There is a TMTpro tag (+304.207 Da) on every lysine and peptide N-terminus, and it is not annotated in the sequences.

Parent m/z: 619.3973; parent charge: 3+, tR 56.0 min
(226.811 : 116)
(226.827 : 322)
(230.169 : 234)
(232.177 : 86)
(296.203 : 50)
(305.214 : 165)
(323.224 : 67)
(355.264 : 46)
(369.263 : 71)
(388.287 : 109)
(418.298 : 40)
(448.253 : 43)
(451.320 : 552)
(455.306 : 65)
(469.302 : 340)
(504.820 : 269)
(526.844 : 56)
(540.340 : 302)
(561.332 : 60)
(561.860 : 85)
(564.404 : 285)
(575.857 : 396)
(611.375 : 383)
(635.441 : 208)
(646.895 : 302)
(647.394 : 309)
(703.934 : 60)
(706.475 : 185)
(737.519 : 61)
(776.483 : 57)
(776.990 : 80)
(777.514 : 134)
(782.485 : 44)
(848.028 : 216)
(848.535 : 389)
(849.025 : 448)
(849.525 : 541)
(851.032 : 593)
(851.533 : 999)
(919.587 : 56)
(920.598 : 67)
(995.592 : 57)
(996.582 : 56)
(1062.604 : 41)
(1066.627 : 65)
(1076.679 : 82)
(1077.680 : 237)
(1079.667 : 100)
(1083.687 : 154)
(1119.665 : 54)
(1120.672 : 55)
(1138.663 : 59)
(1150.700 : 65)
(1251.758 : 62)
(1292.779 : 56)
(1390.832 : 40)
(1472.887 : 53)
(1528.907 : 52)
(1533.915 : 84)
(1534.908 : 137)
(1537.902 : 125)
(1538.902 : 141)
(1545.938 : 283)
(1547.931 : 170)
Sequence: KAEAAAAALK - 99%
Chemical formula: C65[13C]21H149N15[15N]6O22
Neutral mass: 1855.170 Da
Peak annotations:
(226.811 : 116) [?]
(226.827 : 322) [?]
(230.169 : 234) [?]
(232.177 : 86) [?]
(296.203 : 50) [?]
(305.214 : 165) [cleaved tag]
(323.224 : 67) [?]
(355.264 : 46) [?]
(369.263 : 71) [b1++]
(388.287 : 109) [?]
(418.298 : 40) [?]
(448.253 : 43) [?]
(451.320 : 552) [y1+]
(455.306 : 65) [?]
(469.302 : 340) [b3++]
(504.820 : 269) [b4++]
(526.844 : 56) [?]
(540.340 : 302) [b5++]
(561.332 : 60) [?]
(561.860 : 85) [?]
(564.404 : 285) [y2+]
(575.857 : 396) [b6++]
(611.375 : 383) [b7++]
(635.441 : 208) [y3+]
(646.895 : 302) [b8++]
(647.394 : 309) [b8++ 13C]
(703.934 : 60) [?]
(706.475 : 185) [y4+]
(737.519 : 61) [b1+]
(776.483 : 57) [?]
(776.990 : 80) [?]
(777.514 : 134) [y5+]
(782.485 : 44) [?]
(848.028 : 216) [?]
(848.535 : 389) [?]
(849.025 : 448) [?]
(849.525 : 541) [?]
(851.032 : 593) [?]
(851.533 : 999) [?]
(919.587 : 56) [y7+]
(920.598 : 67) [?]
(995.592 : 57) [?]
(996.582 : 56) [?]
(1062.604 : 41) [?]
(1066.627 : 65) [?]
(1076.679 : 82) [?]
(1077.680 : 237) [?]
(1079.667 : 100) [b5+]
(1083.687 : 154) [?]
(1119.665 : 54) [y9+]
(1120.672 : 55) [y9+ 13C]
(1138.663 : 59) [?]
(1150.700 : 65) [b6+]
(1251.758 : 62) [?]
(1292.779 : 56) [b8+]
(1390.832 : 40) [?]
(1472.887 : 53) [?]
(1528.907 : 52) [?]
(1533.915 : 84) [?]
(1534.908 : 137) [?]
(1537.902 : 125) [?]
(1538.902 : 141) [?]
(1545.938 : 283) [?]
(1547.931 : 170) [?]

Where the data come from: Protein digestion was performed with trypsin. MS used: Orbitrap Fusion Lumos.